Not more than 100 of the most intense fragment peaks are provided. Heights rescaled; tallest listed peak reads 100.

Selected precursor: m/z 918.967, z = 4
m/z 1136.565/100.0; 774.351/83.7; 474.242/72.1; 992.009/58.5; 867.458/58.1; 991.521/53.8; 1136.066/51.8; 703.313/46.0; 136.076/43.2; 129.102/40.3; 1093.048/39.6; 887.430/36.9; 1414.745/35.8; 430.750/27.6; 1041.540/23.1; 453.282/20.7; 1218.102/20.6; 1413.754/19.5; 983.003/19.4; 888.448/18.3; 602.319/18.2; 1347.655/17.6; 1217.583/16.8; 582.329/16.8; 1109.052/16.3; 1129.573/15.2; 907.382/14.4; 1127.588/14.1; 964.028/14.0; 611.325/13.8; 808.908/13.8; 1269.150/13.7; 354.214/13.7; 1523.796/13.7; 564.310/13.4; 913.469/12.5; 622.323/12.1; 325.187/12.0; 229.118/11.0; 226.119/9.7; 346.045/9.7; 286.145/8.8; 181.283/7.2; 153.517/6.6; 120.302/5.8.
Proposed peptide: [+42.0106]-KGIAIGIDLGTTYSC[+57.0215]VGVFQHGKVEIIANDQGNR, probability 0.60 or something else, probability 0.40
Measured neutral mass: 3671.839 Da
Assigned peaks: y7 774.351, y4 474.242, y18^2+ 991.521, y6 703.313, imm(Y) 136.076, y8 887.430, b14-H2O 1414.745, b9-H2O^2+ 453.282, y13 1413.754, y18-NH3^2+ 983.003, y10 1129.573, y16^2+ 913.469

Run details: This one is from Homo sapiens. The experiment used HCD for fragmentation.